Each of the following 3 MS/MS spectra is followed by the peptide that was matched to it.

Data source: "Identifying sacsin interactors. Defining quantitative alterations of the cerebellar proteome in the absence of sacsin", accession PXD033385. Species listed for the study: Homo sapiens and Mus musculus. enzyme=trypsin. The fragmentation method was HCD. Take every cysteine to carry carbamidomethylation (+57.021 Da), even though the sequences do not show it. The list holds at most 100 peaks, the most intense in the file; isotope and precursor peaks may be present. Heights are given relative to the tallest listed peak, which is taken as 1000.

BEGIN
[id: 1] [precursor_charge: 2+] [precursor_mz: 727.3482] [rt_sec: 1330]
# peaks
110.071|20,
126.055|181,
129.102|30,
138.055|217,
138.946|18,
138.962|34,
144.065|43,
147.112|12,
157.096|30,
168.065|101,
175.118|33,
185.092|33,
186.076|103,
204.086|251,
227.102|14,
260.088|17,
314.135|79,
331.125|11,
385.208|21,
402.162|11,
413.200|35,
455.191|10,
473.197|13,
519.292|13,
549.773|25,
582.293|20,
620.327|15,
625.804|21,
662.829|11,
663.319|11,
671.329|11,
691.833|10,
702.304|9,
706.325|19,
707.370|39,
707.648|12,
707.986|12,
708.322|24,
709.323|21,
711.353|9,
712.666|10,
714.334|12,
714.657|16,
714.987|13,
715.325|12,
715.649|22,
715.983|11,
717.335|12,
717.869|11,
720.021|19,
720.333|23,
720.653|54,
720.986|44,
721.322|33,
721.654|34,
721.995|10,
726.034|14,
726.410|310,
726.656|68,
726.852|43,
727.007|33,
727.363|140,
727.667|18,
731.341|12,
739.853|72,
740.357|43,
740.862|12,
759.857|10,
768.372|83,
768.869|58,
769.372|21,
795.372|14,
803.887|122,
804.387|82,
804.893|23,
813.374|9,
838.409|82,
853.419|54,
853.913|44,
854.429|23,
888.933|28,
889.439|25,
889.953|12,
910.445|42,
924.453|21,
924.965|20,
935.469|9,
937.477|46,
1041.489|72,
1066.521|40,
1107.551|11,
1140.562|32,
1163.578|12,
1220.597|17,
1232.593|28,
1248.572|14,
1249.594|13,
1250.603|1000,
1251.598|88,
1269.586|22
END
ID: SPEVMSTVSGTR + O-linked sugar of composition HexNAc1 (+203.079 Da) (site open) (high, 90%)
Identified fragments: Y0 (1250.603), oxonium HexNAc (204.086), oxonium HexNAc fragment (138.055), oxonium HexNAc-H2O (186.076), oxonium HexNAc-2H2O (168.065), Y0 M+1 (1251.598), y_8 (838.409), b_3 (314.135), y_9 (937.477), oxonium HexNAc fragment (144.065), y_10 (1066.521), y_7 (707.370), b_4 (413.200), y_1 (175.118), b_2 (185.092), a_2 (157.096), Y0^2+ (625.804), a_4 (385.208), y_11^2+ (582.293), y_6 (620.327), int(PE) (227.102), y_5 (519.292), y_11 (1163.578)

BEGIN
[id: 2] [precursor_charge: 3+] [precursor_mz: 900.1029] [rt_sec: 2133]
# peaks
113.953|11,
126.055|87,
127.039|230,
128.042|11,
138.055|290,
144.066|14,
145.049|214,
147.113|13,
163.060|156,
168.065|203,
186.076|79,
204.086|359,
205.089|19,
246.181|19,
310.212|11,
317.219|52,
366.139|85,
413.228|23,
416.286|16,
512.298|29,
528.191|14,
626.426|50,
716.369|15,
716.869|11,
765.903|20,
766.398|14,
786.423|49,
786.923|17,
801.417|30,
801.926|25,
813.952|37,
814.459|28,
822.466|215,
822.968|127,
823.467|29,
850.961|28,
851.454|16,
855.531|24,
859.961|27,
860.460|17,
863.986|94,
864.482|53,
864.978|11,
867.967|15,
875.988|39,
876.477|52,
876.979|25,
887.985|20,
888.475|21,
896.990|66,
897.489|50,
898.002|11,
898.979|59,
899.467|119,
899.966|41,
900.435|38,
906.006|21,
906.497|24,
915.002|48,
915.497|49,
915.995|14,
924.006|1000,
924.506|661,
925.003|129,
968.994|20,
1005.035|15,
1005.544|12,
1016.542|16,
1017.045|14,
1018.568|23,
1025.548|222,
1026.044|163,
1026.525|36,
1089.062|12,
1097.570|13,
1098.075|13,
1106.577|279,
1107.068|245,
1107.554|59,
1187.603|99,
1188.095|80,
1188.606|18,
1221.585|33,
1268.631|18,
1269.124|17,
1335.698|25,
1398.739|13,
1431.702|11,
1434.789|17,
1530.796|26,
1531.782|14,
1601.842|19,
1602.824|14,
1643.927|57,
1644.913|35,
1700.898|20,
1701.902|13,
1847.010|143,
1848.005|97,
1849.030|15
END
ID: KFHVN(+1054.37)YTQPLVAVK (high, 90%)
Identified fragments: Y1^2+ (924.006), Y1^2+ M+1 (924.506), oxonium HexNAc (204.086), oxonium HexNAc fragment (138.055), Y3^2+ (1106.577), Y2^2+ (1025.548), Y0^2+ (822.466), oxonium HexNAc-2H2O (168.065), Y2^2+ M+1 (1026.044), Y1 (1847.010), Y1^2+ M+2 (925.003), Y0^2+ M+1 (822.968), Y4^2+ (1187.603), Y1 M+1 (1848.005), oxonium HexHexNAc (366.139), Y4^2+ M+1 (1188.095), oxonium HexNAc-H2O (186.076), Y0 (1643.927), y_3 (317.219), y_6 (626.426), Y0^2+ M+2 (823.467), b_4 (512.298), y_8 (855.531), b_3 (413.228), y_2 (246.181), oxonium HexNAc M+1 (205.089), Y4^2+ M+2 (1188.606), Y5^2+ (1268.631), Y5^2+ M+1 (1269.124), y_4 (416.286), oxonium Hex2HexNAc (528.191), oxonium HexNAc fragment (144.066), y_1 (147.113), b_12 (1398.739), int(PLV) (310.212)

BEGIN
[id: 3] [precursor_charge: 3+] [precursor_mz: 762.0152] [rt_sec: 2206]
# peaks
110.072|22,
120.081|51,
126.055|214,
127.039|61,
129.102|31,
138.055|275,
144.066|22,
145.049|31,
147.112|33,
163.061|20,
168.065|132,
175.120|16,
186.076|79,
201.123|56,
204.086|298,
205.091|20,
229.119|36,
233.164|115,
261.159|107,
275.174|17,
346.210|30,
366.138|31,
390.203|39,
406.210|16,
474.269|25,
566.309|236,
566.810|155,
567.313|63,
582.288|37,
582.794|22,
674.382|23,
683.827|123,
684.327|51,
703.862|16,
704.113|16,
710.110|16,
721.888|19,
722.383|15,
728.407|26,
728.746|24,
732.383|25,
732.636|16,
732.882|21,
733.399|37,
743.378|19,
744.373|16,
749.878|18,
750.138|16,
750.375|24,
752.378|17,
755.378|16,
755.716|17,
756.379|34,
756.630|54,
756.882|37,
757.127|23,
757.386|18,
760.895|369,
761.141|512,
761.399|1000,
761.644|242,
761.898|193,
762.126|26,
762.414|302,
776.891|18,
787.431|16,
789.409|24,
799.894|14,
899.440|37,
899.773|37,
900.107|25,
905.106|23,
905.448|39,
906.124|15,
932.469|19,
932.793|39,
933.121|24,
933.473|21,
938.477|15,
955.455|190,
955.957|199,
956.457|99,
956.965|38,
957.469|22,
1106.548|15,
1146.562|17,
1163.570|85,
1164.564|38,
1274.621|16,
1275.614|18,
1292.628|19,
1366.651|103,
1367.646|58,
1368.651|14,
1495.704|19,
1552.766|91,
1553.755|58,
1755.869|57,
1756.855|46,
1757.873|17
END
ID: FLEPYN(+730.26)DSIQAQK via the M+1 peak (high, 90%)
Identified fragments: oxonium HexNAc (204.086), oxonium HexNAc fragment (138.055), oxonium HexNAc-2H2O (168.065), a_2 (233.164), b_2 (261.159), Y0 (1552.766), y_10 (1163.570), oxonium HexNAc-H2O (186.076), Y1 (1755.869), int(SI) (201.123), imm F (120.081), b_3 (390.203), y_10 M+1 (1164.564), y_10^2+ (582.288), y_1 (147.112), y_1-H2O (129.102), oxonium HexHexNAc (366.138), y_3 (346.210), y_4 (474.269), y_7 (789.409), y_6 (674.382), oxonium HexNAc fragment (144.066), y_10^2+ M+1 (582.794), oxonium HexNAc M+1 (205.091), y_11 (1292.628), Y0^2+ (776.891), y_11-H2O M+1 (1275.614), y_10-NH3 (1146.562), y_2 (275.174), y_11-H2O (1274.621)